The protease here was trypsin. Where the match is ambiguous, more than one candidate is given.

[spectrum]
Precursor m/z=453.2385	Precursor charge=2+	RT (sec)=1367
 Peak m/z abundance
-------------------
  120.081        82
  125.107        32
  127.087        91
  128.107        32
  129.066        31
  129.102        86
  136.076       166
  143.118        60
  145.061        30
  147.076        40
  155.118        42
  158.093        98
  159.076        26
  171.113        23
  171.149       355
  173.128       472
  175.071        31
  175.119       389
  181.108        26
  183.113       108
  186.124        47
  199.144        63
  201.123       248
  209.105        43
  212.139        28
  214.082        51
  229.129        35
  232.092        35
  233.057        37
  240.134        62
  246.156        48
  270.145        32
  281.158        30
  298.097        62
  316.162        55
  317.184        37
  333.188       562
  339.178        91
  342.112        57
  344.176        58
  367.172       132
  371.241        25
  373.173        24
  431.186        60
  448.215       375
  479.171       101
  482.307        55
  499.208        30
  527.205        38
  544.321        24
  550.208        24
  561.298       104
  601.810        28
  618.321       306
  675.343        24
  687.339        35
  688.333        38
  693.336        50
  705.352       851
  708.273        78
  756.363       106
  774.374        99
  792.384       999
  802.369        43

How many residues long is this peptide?
Residues: 9.

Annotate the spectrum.
* 175.119 = y1+
* 246.156 = y2+
* 333.188 = y3+
* 448.215 = y4+
* 561.298 = y5+
* 618.321 = y6+
* 705.352 = y7+
* 792.384 = y8+
* 201.123 = b2+
* 158.093 = y1-NH3+
* 229.129 = y2-NH3+
* 316.162 = y3-NH3+
* 431.186 = y4-NH3+
* 687.339 = y7-H2O+
* 688.333 = y7-NH3+
* 344.176 = y7-H2O++
* 774.374 = y8-H2O+
* 183.113 = b2-H2O+
* 270.145 = b3-H2O+
* 173.128 = a2+
* 143.118 = internal-GI-CO
* 145.061 = internal-SG
* 147.076 = internal-SS-CO
* 159.076 = internal-SA
* 171.113 = internal-GI
* 175.071 = internal-SS
* 214.082 = internal-SSG-H2O
* 232.092 = internal-SSG
* 373.173 = internal-SGID

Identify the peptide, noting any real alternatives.
ISSGIDSAR (almost certain)

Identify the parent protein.
RRM domain-containing protein (PTSG_04652, F2U815, Salpingoeca rosetta), residues 505 to 513.

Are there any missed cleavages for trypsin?
No site was missed.

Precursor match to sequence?
+1.1 ppm, based on a calculated m/z of 453.2380.

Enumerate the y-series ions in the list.
y1, y2, y3, y4, y5, y6, y7 and y8.